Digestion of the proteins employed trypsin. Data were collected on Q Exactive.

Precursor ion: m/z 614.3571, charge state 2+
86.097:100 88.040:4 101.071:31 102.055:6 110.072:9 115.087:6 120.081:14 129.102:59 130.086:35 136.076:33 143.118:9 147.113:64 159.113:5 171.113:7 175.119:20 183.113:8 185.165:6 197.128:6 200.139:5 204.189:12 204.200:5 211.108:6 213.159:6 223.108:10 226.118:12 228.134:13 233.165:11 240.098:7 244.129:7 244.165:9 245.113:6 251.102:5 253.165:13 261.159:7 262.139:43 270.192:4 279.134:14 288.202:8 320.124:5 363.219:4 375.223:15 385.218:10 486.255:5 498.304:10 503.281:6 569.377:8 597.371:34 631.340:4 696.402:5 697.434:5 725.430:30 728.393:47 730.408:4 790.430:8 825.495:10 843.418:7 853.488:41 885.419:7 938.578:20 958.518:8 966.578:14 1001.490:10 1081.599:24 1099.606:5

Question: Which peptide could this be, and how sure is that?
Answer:
- LRDIVQQLDK - 99%

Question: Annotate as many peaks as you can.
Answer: y(1) 147.113 | y(2) 262.139 | y(3) 375.223 | y(4) 503.281 | y(5) 631.340 | y(6) 730.408 | y(8) 958.518 | b(2) 270.192 | b(3) 385.218 | b(4) 498.304 | b(5) 597.371 | b(6) 725.430 | b(6) 2+ 363.219 | b(7) 853.488 | b(8) 966.578 | b(9) 1081.599 | y(1)-H2O 129.102 | y(1)-NH3 130.086 | y(2)-H2O 244.129 | y(2)-NH3 245.113 | y(4)-NH3 486.255 | b(2)-NH3 253.165 | a(5) 569.377 | a(6) 697.434 | a(7) 825.495 | a(8) 938.578 | int(IV-CO) 185.165 | int(VQ-CO) 200.139 | int(IV) 213.159 | int(VQ) 228.134 | immonium L/I 86.097 | immonium D 88.040 | immonium Q 101.071

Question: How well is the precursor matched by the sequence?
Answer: A theoretical m/z of 614.3564 puts the error at +1.1 ppm.